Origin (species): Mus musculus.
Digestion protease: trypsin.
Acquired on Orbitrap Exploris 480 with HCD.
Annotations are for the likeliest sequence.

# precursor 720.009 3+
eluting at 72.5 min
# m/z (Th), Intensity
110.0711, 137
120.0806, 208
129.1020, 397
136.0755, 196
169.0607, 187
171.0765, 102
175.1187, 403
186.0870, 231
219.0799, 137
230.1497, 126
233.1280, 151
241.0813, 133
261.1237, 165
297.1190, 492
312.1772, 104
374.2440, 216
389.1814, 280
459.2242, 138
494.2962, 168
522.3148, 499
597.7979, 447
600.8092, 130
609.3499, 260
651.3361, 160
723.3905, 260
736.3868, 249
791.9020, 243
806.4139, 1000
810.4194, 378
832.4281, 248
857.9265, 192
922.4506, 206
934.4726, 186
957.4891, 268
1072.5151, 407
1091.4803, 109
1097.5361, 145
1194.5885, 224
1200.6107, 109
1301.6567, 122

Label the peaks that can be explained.
ion	m/z
y1	175.1187
y2	312.1772
y4	522.3148
y5	609.3499
y6	723.3905
y7	810.4194
y8	957.4891
y9	1072.5151
y10	1200.6107
y10++	600.8092
y11	1301.6567
y11++	651.3361
y13++	736.3868
y15++	857.9265
y16++	922.4506
y14-NH3++	791.9020
b2-H2O	169.0607
b3-H2O	297.1190
int(GQ)	186.0870
int(TK)	230.1497
immonium H	110.0711
immonium F	120.0806

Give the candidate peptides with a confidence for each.
EGQEDQGLTKDFSNSPLHR
Conf.: 99%

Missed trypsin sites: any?
The enzyme failed to cut after K10, giving a count of 1.

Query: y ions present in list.
y1, y2, y4, y5, y6, y7, y8, y9, y10, y11, y13, y15 and y16.

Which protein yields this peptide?
Polypyrimidine tract-binding protein 3 (Ptbp3, Q8BHD7), residues 411 to 429.